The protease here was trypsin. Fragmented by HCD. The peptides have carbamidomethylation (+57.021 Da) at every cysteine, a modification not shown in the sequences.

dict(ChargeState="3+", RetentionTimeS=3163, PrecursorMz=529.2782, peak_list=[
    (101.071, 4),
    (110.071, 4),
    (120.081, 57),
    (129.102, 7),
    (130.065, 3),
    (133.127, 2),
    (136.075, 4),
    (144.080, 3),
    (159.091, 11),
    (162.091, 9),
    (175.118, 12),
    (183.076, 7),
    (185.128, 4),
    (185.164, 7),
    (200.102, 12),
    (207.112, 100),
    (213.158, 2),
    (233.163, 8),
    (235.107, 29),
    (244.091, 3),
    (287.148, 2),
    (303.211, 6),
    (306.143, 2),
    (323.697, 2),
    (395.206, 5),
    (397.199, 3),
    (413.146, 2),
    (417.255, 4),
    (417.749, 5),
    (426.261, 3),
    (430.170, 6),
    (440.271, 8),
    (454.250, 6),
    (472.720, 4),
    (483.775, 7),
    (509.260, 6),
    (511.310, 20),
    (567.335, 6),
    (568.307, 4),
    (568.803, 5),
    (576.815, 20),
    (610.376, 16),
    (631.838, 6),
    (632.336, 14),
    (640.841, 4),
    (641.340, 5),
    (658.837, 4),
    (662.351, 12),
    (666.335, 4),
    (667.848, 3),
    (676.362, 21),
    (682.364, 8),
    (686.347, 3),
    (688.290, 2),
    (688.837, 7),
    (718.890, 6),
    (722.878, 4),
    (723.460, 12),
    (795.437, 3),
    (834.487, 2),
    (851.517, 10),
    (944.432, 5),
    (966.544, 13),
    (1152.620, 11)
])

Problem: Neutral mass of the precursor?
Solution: A neutral mass of 1584.813 Da follows from (m/z − 1.00728) × 3.

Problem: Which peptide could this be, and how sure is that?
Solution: SFAQWDQLVAHKR (prob. 0.99)

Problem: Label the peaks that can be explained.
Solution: 207.112: a2 | 120.081: immonium F | 235.107: b2 | 676.362: y11++ | 576.815: y9++ | 511.310: y4 | 610.376: y5 | 632.336: y10-NH3++ | 966.544: y8 | 175.118: y1 | 723.460: y6 | 200.102: internal AQ | 1152.620: y9 | 159.091: immonium W | 851.517: y7 | 440.271: y3 | 185.164: internal LV-CO | 483.775: y8++ | 631.838: y10-H2O++ | 303.211: y2 | 430.170: internal QWD | 417.749: y7-NH3++ | 641.340: y10++ isotope | 101.071: immonium Q | 568.307: y9-NH3++ | 640.841: y10++ | 110.071: immonium H | 244.091: internal DQ | 667.848: y11-NH3++ | 426.261: y7++ | 213.158: internal LV | 306.143: b3 | 834.487: y7-NH3

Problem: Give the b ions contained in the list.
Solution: b2 and b3.

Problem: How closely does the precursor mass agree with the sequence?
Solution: Expected m/z 529.2793; deviation -2.1 ppm.